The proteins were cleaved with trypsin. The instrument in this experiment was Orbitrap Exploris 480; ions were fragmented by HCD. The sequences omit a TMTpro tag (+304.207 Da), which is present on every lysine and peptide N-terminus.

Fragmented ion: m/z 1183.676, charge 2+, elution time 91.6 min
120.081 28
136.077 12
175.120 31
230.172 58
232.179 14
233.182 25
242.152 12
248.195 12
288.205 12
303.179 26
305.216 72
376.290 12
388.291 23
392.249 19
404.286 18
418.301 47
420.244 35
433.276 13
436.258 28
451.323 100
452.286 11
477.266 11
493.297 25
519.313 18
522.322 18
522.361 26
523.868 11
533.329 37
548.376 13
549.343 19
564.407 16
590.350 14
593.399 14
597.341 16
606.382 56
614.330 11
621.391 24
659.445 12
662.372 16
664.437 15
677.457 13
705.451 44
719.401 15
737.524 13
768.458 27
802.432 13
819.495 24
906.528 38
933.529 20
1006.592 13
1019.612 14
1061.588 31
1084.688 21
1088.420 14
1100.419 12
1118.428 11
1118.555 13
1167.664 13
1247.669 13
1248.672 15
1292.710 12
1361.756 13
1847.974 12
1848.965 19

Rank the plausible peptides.
1) LDEGTIQWIVDQAAAK (99%)

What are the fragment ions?
ion	m/z
tag ion	305.216
b1	418.301
y1	451.323
y2	522.361
b2	533.329
y3	593.399
b3	662.372
y4	664.437
b4	719.401
b5-18	802.432
b6	933.529
y7	1006.592
b7	1061.588
b8	1247.669
b8 M+1	1248.672

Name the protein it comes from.
Myotubularin-related protein 5 (Sbf1, Q6ZPE2), residues 508 to 523.

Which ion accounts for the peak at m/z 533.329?
Ion: b2. m/z: 533.329. Corresponds to the first 2 residues (LD), charge 1+.

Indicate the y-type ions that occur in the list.
y1, y2, y3, y4 and y7.

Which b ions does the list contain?
b1, b2, b3, b4, b6, b7 and b8.